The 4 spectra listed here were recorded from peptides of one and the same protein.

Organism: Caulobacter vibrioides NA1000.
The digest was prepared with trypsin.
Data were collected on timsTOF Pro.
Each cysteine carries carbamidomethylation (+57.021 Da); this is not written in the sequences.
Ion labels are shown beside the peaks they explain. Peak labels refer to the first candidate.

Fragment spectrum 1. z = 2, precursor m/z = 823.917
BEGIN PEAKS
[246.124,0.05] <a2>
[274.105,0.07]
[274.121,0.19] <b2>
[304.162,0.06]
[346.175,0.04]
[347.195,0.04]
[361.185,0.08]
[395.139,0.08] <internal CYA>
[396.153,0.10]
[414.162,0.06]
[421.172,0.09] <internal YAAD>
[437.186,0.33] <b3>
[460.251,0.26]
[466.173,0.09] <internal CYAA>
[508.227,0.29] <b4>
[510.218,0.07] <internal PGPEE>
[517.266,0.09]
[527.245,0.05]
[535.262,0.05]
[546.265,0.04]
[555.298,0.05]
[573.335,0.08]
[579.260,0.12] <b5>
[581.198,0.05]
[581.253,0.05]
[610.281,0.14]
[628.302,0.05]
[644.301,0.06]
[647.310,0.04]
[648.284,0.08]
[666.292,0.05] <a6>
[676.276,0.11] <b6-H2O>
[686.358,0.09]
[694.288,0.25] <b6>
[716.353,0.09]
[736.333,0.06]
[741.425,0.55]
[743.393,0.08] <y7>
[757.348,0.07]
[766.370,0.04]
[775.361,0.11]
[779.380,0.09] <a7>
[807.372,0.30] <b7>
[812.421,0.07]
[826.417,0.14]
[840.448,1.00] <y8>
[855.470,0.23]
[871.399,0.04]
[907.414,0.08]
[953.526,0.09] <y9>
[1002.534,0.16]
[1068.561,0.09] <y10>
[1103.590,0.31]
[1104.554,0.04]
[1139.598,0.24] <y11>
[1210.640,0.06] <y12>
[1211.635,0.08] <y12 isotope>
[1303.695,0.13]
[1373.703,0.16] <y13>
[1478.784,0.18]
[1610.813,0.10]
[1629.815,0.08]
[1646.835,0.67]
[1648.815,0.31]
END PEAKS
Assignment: LCYAADLPGPEEALK
Estimated probability: 90%
Could also be: none found
Likely interfering peptide: EGSASLTFNPALGVER, charge 2, m/z 824.42; its peaks: 274.105 = b3; 304.162 = y2; 460.251 = y4; 573.335 = y5; 741.425 = y7; 855.470 = y8; 907.414 = b9; 1002.534 = y9; 1103.590 = y10; 1303.695 = y12

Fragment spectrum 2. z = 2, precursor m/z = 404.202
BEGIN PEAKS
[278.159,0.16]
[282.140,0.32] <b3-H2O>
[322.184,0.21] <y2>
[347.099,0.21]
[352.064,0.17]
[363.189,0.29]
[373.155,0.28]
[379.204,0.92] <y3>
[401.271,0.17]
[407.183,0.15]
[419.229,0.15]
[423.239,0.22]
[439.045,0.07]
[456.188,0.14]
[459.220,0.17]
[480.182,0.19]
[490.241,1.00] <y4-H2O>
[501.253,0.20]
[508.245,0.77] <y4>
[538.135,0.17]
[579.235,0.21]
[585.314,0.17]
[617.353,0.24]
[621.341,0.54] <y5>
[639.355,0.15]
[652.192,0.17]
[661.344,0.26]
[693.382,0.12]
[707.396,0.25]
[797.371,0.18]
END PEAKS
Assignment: DALEGFR
Estimated probability: 98%
Could also be: none found

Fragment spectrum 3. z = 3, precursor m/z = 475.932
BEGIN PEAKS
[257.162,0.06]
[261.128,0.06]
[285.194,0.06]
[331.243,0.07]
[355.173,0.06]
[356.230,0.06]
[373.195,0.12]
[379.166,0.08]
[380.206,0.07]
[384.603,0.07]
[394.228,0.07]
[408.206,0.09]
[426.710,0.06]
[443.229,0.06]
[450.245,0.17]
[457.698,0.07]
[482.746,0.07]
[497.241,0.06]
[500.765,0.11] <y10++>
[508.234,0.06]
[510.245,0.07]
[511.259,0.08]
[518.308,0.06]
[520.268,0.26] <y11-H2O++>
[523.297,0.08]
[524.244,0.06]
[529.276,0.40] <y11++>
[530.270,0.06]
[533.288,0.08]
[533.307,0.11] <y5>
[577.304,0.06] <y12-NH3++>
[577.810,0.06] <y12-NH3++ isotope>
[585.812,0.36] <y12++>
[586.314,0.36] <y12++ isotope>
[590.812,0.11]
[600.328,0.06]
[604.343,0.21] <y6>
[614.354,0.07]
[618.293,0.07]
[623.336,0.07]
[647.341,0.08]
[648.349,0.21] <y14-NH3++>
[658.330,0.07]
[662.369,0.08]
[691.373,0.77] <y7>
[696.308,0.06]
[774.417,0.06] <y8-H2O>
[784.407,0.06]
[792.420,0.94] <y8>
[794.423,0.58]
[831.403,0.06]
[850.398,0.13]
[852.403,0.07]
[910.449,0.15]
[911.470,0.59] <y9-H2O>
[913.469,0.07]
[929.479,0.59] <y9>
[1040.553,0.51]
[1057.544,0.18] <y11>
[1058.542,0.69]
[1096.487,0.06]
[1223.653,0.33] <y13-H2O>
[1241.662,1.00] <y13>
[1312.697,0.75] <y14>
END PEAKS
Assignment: LAAIGAHTSAGTLSR
Estimated probability: 99%
Could also be: none found

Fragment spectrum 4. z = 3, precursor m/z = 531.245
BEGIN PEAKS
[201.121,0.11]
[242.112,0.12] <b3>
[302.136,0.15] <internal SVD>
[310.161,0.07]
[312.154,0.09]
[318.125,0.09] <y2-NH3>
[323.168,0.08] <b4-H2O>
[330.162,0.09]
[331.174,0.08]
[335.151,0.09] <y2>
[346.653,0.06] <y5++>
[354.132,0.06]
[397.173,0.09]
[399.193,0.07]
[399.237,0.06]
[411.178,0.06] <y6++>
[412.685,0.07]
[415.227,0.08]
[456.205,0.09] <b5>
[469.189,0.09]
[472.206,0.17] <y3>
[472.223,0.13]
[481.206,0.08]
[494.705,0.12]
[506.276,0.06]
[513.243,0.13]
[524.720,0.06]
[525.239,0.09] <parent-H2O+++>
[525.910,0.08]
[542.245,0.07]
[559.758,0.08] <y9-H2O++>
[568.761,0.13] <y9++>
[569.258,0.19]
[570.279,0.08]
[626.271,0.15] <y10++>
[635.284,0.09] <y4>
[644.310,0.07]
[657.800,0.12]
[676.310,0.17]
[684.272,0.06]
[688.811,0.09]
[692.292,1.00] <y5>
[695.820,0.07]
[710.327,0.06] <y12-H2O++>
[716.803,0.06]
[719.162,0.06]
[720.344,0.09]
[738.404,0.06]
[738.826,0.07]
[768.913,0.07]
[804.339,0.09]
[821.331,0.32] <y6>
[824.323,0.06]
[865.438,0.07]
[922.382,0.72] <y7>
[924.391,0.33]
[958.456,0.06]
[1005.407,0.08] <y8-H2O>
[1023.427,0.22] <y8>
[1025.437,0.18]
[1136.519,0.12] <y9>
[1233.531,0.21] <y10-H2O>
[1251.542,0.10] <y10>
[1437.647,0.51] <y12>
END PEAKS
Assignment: GPSVDLTTEGYHCR
Estimated probability: 99%
Could also be: none found

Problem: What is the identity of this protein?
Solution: DNA polymerase III subunit gamma/tau (dnaX, A0A0H3C6E2).

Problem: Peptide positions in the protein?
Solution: GPSVDLTTEGYHCR (124-137), DALEGFR (322-328), LAAIGAHTSAGTLSR (372-386), LCYAADLPGPEEALK (415-429).

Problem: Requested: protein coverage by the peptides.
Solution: Covered: 51 of 608 residues = 8%.